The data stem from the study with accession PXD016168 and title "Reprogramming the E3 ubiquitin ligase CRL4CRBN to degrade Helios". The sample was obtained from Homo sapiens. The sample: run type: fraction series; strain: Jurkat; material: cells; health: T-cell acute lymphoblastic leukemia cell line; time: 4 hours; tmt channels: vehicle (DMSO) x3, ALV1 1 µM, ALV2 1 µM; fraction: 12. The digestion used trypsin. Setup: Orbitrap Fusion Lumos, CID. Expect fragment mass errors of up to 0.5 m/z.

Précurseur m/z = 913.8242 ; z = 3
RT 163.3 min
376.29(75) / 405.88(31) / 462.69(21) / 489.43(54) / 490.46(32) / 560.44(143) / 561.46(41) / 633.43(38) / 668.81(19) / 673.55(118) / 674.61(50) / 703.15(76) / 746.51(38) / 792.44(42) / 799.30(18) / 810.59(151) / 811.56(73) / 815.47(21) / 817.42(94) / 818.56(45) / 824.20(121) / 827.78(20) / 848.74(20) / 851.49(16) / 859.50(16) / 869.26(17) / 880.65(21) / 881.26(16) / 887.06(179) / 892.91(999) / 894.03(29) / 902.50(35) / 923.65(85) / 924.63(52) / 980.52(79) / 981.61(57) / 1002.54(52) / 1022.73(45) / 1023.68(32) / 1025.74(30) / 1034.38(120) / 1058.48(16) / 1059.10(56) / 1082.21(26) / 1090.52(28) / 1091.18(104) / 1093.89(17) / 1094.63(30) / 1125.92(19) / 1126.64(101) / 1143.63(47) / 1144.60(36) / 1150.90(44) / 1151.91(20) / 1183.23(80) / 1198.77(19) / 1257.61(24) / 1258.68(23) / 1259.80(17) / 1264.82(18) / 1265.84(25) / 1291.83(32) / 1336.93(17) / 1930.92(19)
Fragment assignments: {"376.29": "y1", "489.43": "y2", "560.44": "y3", "673.55": "y4", "810.59": "y5", "405.88": "y5(2+)", "923.65": "y6", "1022.73": "y7", "1150.90": "y9", "1264.82": "y10", "880.65": "y14(2+)", "633.43": "b4", "746.51": "b5", "817.42": "b6", "980.52": "b7", "1143.63": "b8", "1257.61": "b9", "824.20": "b13(2+)", "1034.38": "b17(2+)", "1090.52": "b18(2+)", "561.46": "y3 iso1", "674.61": "y4 iso1", "811.56": "y5 iso1", "818.56": "b6 iso1", "924.63": "y6 iso1", "981.61": "b7 iso1", "1023.68": "y7 iso1", "1144.60": "b8 iso1", "1151.91": "y9 iso1", "1258.68": "b9 iso1"}
Best match: (+229.16)-DSNSLAYYNM(+15.99)ANGAVIHLALK(+229.16)
Conf.: firm
Lower-ranked matches: n/a
Chemical formula: C116[13C]8H197N29[15N]2O36S; Monoisotopic mass: 2738.4467 Da; Precursor error: +1.5 ppm; Matched intensity: 45%; Backbone bonds with an ion: 16 of 20; Protein's organism: Homo sapiens; Precursor neutral mass: 2738.451 Da; Order not shown by the fragments: D1-S4, M10-A11